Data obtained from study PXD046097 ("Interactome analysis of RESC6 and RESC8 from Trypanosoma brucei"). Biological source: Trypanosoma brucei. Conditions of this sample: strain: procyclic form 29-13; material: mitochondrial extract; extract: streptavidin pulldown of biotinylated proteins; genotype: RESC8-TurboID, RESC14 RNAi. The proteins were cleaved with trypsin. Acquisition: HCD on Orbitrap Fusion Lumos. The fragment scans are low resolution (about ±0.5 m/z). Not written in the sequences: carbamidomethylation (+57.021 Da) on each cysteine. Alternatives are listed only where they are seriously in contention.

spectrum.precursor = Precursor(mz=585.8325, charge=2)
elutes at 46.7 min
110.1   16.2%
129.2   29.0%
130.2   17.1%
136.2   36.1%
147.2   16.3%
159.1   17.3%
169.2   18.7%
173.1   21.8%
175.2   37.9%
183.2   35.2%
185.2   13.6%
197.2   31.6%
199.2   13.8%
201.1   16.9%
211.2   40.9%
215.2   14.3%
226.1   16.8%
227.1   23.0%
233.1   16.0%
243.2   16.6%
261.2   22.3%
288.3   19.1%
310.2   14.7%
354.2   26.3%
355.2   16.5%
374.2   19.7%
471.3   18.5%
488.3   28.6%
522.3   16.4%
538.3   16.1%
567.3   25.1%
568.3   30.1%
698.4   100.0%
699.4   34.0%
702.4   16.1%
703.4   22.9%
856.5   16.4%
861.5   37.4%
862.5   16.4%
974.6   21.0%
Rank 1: VPLYPIPSER 0.99
Monoisotopic mass: 1169.6445 Da; Mass error: +5.1 ppm; Cleavages seen: 5 of 9; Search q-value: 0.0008; Measured neutral mass: 1169.650 Da; Residues whose order the peaks leave open: V1-P2, P5-I6, P7-E9
Fragment matches: 698.4 = y6, 175.2 = y1, 861.5 = y7, 136.2 = Y immonium, 699.4 = y6 13C, 197.2 = b2, 488.3 = y4, 974.6 = y8, 374.2 = y3-17, 169.2 = a2, 471.3 = y4-17, 862.5 = y7 13C, 310.2 = b3